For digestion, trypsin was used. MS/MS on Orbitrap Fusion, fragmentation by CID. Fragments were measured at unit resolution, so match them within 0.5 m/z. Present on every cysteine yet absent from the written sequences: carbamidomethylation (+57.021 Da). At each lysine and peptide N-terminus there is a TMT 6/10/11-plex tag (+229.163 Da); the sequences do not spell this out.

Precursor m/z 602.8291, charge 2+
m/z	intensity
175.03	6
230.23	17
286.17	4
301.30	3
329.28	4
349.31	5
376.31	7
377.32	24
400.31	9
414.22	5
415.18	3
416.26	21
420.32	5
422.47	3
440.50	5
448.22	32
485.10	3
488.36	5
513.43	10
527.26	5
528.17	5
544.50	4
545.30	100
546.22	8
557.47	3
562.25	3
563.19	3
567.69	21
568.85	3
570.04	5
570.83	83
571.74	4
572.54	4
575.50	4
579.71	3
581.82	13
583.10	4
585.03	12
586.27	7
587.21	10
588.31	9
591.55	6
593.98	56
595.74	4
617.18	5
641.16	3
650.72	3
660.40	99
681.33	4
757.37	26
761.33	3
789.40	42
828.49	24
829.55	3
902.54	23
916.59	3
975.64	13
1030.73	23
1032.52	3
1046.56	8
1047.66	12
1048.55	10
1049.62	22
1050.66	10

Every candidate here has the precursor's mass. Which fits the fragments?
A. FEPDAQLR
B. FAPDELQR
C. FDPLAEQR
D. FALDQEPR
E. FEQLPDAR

Option: B; peptide: FAPDELQR. Match counts for b and y ions: 8 for A, 12 for B, 6 for C, 7 for D and 7 for E.

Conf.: 99%
Annotated peaks: y_1+ +R = 175.03, y_3+ +LQ = 416.26, y_4+ +E = 545.30, y_5+ +D = 660.40, y_6+ +P = 757.37, y_7+ +A = 828.49, b_1+ +F = 377.32, b_2+ +A = 448.22, b_5+ +PDE = 789.40, b_6+ +L = 902.54, y_2-NH3+ = 286.17, a_1+ = 349.31, a_2+ = 420.32, precursor-H2O++ = 593.98, y_4+ 13C = 546.22, y_7+ 13C = 829.55